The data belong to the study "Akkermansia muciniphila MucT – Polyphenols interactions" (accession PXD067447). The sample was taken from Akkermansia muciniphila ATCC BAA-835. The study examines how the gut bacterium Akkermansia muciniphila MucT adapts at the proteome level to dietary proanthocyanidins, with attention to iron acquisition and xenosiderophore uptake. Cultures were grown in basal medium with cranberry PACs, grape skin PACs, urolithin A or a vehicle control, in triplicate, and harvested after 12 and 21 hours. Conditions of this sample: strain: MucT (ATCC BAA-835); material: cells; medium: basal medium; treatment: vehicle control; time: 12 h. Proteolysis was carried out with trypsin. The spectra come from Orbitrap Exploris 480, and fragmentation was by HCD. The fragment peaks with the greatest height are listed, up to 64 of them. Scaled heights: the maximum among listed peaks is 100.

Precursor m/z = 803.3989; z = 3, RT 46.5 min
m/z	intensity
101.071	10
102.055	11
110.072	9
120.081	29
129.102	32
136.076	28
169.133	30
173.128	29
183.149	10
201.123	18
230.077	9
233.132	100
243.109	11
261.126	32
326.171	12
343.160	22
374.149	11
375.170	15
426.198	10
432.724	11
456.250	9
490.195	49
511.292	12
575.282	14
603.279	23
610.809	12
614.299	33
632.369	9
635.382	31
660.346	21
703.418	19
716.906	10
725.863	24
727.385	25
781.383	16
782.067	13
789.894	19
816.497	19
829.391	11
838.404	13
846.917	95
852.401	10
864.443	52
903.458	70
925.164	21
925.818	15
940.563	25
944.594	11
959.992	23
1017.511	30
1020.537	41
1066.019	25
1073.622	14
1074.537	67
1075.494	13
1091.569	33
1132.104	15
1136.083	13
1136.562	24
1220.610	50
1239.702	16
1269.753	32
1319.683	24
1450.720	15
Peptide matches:
#1 M(ox)INDLINQMVEAGVHLGH(ox)QTR, probability 99%
Mods: oxidation on M1 and oxidation on H18
Error: +0.5 ppm
Share of listed intensity explained: 67%
From protein: Small ribosomal subunit protein uS2 (rpsB, B2UPX6)
Precursor neutral mass: 2407.175 Da
Fragment matches: 614.299 -> y5 | 727.385 -> y6 | 864.443 -> y7 | 432.724 -> y7^2 | 1020.537 -> y9 | 1091.569 -> y10 | 1220.610 -> y11 | 610.809 -> y11^2 | 1319.683 -> y12 | 660.346 -> y12^2 | 1450.720 -> y13 | 725.863 -> y13^2 | 789.894 -> y14^2 | 846.917 -> y15^2 | 903.458 -> y16^2 | 959.992 -> y17^2 | 1017.511 -> y18^2 | 1074.537 -> y19^2 | 261.126 -> b2 | 375.170 -> b3 | 490.195 -> b4 | 603.279 -> b5 | 781.383 -> y14-NH3^2 | 838.404 -> y15-NH3^2 | 1066.019 -> y19-NH3^2 | 426.198 -> b4-CH4SO | 233.132 -> a2 | 575.282 -> a5 | 782.067 -> precursor-CH4SO^3 | 230.077 -> int ND | 243.109 -> int NQ | 343.160 -> int IND | 374.149 -> int NQM | 101.071 -> Q immonium | 102.055 -> E immonium | 110.072 -> H immonium
Probably co-isolated: SLLGRVVNTLGEPIDGKGPIEAEAYYPVEKIASGIISR (5+), giving 201.123 -> b2 | 632.369 -> y6 | 816.497 -> y8 | 940.563 -> b9 | 944.594 -> y9 | 1073.622 -> y10 | 1239.702 -> b12 | 1269.753 -> y12